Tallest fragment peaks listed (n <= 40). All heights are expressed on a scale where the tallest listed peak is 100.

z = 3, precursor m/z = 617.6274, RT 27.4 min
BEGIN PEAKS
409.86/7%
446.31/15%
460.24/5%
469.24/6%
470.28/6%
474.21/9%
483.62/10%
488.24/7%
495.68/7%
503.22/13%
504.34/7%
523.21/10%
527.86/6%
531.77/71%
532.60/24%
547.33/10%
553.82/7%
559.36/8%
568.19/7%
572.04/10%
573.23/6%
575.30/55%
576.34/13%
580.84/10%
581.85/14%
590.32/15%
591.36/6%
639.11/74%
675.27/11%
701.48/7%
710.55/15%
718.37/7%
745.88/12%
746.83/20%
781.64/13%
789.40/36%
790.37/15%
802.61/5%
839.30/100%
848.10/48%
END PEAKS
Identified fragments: {"503.22": "y5", "590.32": "y6 +S", "718.37": "y7 +Q", "789.40": "y8 +A", "639.11": "y12^2", "746.83": "y14^2 +SE", "446.31": "b2 +(+229.16)-ES", "575.30": "b3 +E", "409.86": "b5^2 +SR", "474.21": "b6^2 +E", "531.77": "b7^2 +D", "710.55": "b11^2", "745.88": "b12^2 +A", "781.64": "b13^2 +A", "839.30": "b14^2 +D", "547.33": "a3", "576.34": "b3 iso1", "591.36": "y6 iso1", "790.37": "y8 iso1"}
Possible identities:
1. (+229.16)-ESESREDAQSAAADR [0.99]
Error: -0.1 ppm; Explained intensity: 69%; From protein: Uncharacterized protein (PECAL_1P14130, A0A8J2S5S3); Location: 222-236; Observed mass: 1849.860 Da

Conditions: This sample is of Pelagomonas calceolata origin. Experimental condition: strain: CCMP1756; material: cells; medium: Aquil synthetic seawater; mixed conditions: iron replete, deplete and resupply at high and low light, day and night, plus pooled reference; fraction: 4. Proteolysis was carried out with trypsin. Measured on LTQ Orbitrap Velos (CID). Fragment m/z values are accurate only to about 0.5.